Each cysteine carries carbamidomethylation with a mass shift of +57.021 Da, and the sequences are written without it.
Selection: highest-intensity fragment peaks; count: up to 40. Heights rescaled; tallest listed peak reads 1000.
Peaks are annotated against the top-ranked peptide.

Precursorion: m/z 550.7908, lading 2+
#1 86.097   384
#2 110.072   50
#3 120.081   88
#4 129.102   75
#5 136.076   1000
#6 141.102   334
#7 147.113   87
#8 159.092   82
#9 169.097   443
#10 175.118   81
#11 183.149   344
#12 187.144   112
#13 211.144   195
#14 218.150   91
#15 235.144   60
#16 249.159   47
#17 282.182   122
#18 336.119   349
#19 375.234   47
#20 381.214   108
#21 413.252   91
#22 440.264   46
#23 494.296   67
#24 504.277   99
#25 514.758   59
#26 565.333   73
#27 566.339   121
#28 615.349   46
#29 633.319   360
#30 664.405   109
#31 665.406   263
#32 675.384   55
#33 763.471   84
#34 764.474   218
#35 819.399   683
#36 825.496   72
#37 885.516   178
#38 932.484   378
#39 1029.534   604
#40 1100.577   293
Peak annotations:
175.12 → y1 +R
375.23 → y3 +IS
504.28 → y4 +E
633.32 → y5 +E
819.40 → y6 +W
932.48 → y7 +L
1029.53 → y8 +P
169.10 → b2 +AP
282.18 → b3 +L
141.10 → a2
1100.58 → parent
183.15 → int PL-CO
211.14 → int PL
86.10 → imm(L/I)
159.09 → imm(W)
Peptide call: APLWEEISR (99%)
PTMs: none | Bonds covered: 7 of 8 | Neutral mass: 1099.567 Da

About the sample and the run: Species of origin: Arabidopsis thaliana. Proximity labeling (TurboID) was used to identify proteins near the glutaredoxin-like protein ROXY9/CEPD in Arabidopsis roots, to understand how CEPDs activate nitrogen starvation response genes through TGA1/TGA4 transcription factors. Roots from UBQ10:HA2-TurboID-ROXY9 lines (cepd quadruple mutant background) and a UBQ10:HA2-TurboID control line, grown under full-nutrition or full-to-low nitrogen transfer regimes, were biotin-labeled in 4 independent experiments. The peptides come from proteins digested with trypsin. The instrument used was Q Exactive HF. Processing: isotope clusters collapsed and converted to charge 1; other peaks left as measured.